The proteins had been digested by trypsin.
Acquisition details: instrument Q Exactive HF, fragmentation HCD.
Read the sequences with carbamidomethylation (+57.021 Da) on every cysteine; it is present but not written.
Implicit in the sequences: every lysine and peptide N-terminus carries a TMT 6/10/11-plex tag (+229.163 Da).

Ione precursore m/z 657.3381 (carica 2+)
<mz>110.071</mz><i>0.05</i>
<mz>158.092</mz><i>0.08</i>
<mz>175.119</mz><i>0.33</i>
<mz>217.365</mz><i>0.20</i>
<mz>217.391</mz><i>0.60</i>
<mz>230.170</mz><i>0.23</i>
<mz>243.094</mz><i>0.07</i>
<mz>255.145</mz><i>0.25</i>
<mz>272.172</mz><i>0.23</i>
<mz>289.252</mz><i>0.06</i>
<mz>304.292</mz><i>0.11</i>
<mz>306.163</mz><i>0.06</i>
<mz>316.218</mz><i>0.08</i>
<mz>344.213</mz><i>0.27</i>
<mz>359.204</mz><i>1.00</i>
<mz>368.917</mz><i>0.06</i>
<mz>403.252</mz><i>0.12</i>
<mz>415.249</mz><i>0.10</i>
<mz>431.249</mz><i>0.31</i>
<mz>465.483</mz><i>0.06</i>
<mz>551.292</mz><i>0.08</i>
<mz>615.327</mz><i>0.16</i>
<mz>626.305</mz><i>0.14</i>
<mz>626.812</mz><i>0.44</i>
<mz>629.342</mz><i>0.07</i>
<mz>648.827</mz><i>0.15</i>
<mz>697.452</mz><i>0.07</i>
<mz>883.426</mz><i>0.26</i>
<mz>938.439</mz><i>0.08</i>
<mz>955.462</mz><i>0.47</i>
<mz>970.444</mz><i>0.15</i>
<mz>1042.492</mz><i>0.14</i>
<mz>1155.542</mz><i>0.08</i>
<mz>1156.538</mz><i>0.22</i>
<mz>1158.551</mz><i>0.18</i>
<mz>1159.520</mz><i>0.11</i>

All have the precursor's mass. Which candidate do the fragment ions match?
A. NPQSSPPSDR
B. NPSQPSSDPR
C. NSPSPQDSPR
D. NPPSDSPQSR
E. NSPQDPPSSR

C fits best. Matched b and y ion counts: 3 for A, 5 for B, 10 for C, 3 for D and 5 for E.

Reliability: 0.99
Assigned peaks: y1-NH3 (158.092), y1 (175.119), tag ion (230.170), y2-NH3 (255.145), y2 (272.172), a1 (316.218), b1 (344.213), y3 (359.204), a2 (403.252), b2 (431.249), b4 (615.327), precursor-NH3^2 (648.827), y8 (883.426), b7-NH3 (938.439), b7 (955.462), y9 (970.444), b8 (1042.492)